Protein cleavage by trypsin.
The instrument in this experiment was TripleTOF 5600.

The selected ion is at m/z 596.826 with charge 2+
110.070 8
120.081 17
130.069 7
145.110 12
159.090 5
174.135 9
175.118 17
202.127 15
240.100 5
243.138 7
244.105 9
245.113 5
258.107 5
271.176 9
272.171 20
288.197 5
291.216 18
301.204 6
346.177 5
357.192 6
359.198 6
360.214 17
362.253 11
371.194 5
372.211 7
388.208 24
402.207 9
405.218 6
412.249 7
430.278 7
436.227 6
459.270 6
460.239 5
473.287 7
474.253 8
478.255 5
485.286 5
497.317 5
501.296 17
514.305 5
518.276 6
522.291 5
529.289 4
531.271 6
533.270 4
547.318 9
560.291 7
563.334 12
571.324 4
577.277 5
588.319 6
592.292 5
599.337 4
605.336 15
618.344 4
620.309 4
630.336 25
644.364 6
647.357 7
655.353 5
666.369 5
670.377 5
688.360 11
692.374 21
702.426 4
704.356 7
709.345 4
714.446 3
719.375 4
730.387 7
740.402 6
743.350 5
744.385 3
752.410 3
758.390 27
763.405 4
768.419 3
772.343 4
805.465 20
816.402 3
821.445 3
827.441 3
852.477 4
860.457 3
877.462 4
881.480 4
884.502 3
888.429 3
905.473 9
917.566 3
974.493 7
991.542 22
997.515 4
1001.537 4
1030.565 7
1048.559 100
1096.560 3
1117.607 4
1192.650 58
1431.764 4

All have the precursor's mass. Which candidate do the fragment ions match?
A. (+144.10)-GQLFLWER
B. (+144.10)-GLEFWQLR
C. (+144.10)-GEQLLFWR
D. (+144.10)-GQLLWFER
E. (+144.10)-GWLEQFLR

Answer: E

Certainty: high, 99%
Fragment assignments: y1 (175.118), y4 (563.334), y5 (692.374), y6 (805.465), y7 (991.542), b1 (202.127), b2 (388.208), b3 (501.296), b4 (630.336), b5 (758.390), b6 (905.473), y2-NH3 (271.176), y7-NH3 (974.493), b6-NH3 (888.429), b7-NH3 (1001.537), a1 (174.135), a2 (360.214), prec-NH3++ (588.319), int LEQ (371.194), imm. F (120.081), imm. W (159.090), intact tag (145.110)